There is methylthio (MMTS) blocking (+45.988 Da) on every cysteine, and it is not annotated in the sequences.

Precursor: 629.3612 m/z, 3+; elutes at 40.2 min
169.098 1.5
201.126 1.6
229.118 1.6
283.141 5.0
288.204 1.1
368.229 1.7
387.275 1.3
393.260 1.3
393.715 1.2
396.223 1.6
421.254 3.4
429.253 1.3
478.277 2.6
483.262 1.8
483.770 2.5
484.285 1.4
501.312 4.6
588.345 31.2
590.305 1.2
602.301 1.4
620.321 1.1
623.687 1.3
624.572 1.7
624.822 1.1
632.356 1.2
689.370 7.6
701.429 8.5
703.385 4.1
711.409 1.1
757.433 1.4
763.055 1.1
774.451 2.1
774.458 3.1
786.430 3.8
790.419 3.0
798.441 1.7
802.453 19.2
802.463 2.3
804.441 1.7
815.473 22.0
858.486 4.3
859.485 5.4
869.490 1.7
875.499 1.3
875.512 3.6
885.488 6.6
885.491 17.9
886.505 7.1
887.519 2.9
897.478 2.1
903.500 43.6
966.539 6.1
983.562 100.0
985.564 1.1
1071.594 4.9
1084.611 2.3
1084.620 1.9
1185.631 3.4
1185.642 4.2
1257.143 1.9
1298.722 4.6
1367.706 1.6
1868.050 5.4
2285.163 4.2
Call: VALHGPNLTPANISNVLR, 99%
PTMs: none
Theoretical neutral mass: 1885.0534 Da
Precursor mass error: +4.4 ppm
Cleavages seen: 13 of 17
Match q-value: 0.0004
From protein: UBX domain-containing protein (Tb05.28F8.790, Q57W23)
Residues: 136-153
Taxon: Trypanosoma brucei
Measured neutral mass: 1885.062 Da
Residues the ladder does not order: V1-A2, L3-H4, P6-N7, L17-R18
Ions assigned: 169.098 = int(PA), 201.126 = int(IS), 283.141 = int(PAN), 288.204 = y2, 387.275 = y3, 393.260 = a4, 396.223 = int(PANI), 421.254 = b4, 478.277 = b5, 483.262 = int(PANIS), 483.770 = y9-NH3 2+, 484.285 = y4-NH3, 501.312 = y4, 588.345 = y5, 623.687 = precursor-NH3 3+, 689.370 = b7, 701.429 = y6, 774.458 = a8, 798.441 = y7-NH3, 802.453 = b8, 815.473 = y7, 858.486 = y16 2+, 869.490 = y8-NH3, 875.512 = a9, 885.488 = y17-NH3 2+, 885.491 = b9-H2O, 886.505 = y8, 887.519 = y8 13C, 903.500 = b9, 966.539 = y9-NH3, 983.562 = y9, 1071.594 = b11, 1084.611 = y10, 1185.642 = b12, 1298.722 = b13

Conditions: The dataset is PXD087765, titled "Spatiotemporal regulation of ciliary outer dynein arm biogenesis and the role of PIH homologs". Sample organism: Trypanosoma brucei. Experimental condition: genotype: PIH1D1 RNAi knockdown. Proteins were proteolysed with trypsin. MS used: TripleTOF 5600.